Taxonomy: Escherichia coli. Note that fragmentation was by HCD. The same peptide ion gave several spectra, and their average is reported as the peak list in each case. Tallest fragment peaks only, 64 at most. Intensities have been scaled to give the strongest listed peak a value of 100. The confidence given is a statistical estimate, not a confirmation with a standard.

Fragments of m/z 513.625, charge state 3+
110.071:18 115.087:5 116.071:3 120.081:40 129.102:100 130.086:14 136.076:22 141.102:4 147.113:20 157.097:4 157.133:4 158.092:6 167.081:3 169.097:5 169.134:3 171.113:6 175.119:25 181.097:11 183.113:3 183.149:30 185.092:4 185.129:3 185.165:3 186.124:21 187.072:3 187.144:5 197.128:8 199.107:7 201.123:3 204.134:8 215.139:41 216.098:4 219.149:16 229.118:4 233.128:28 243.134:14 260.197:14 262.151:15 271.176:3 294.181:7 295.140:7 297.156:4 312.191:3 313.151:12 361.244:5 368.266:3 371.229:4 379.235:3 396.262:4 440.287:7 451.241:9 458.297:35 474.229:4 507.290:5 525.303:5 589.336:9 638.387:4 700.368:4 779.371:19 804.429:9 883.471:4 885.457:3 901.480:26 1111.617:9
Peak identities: y1 +K (147.113), y2 +L (260.197), y3 +T (361.244), y4 +P (458.297), y5 +M (589.336), y7 +SQ (804.429), y8 +P (901.480), y8^2 (451.241), y10 +PL (1111.617), b2 +LE (243.134), b5 +GKP (525.303), b6 +L (638.387), y1-H2O (129.102), y1-NH3 (130.086), y4-H2O (440.287), y6-NH3 (700.368), y8-H2O (883.471), b5-H2O (507.290), a2 (215.139), PTL-H2O internal (294.181), PSQ-H2O internal (295.140), PTL internal (312.191), PSQ internal (313.151), GKPL internal (396.262)
Leading candidate: LEGKPLPSQMPTLK
Confidence: high, 99%
PTMs: none
Theoretical neutral mass: 1537.8538 Da
Explained intensity: 50%
Cleavages seen: 10 of 13
Order taken from the database: L1-E2, G3-K4, S8-Q9